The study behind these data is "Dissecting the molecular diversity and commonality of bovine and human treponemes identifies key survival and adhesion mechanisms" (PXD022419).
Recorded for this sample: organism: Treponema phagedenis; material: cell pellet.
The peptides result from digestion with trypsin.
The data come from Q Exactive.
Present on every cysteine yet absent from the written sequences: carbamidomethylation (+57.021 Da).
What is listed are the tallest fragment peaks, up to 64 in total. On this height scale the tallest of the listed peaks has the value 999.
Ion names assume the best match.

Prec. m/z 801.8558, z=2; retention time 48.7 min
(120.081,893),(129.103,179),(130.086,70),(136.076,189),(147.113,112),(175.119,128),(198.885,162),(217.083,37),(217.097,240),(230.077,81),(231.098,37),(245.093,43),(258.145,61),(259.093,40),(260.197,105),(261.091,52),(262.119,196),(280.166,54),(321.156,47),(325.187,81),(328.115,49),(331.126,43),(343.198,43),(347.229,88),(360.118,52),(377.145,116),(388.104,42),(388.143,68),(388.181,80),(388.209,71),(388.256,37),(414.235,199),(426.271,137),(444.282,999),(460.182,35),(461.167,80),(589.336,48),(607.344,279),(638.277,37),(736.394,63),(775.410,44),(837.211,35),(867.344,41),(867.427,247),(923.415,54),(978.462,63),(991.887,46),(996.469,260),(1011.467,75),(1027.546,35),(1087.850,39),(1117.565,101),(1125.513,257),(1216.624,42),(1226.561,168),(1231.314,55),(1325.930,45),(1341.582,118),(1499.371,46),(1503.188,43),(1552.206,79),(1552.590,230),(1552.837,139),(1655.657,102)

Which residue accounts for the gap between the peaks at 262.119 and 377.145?
Between the peaks lies a gap of 115.026, matching aspartate (D), for which the residue mass is 115.027.

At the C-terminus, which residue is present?
Lysine, i.e. K.

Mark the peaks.
y1+ +K	147.113
y2+ +L	260.197
y3+ +S	347.229
y4+ +P	444.282
y5+ +Y	607.344
y6+ +E	736.394
y7+ +M	867.427
y8+ +E	996.469
y9+ +E	1125.513
y10+ +T	1226.561
y11+ +D	1341.582
b2+ +FN	262.119
b3+ +D	377.145
y1-H2O+	129.103
y1-NH3+	130.086
y4-H2O+	426.271
y5-H2O+	589.336
y8-H2O+	978.462
b2-NH3+	245.093
b3-NH3+	360.118
b4-H2O+	460.182
b4-NH3+	461.167
internal DT	217.083
internal ND	230.077
internal TE	231.098
internal EE	259.093
internal EM	261.091
internal NDT	331.126
immonium F	120.081
immonium Y	136.076

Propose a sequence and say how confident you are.
  FNDTEEMEYPSLK (0.99)

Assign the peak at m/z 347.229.
m/z 347.229, ion y3+, the last 3 residues (SLK), charge 1+.

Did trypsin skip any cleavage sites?
Missed sites: 0.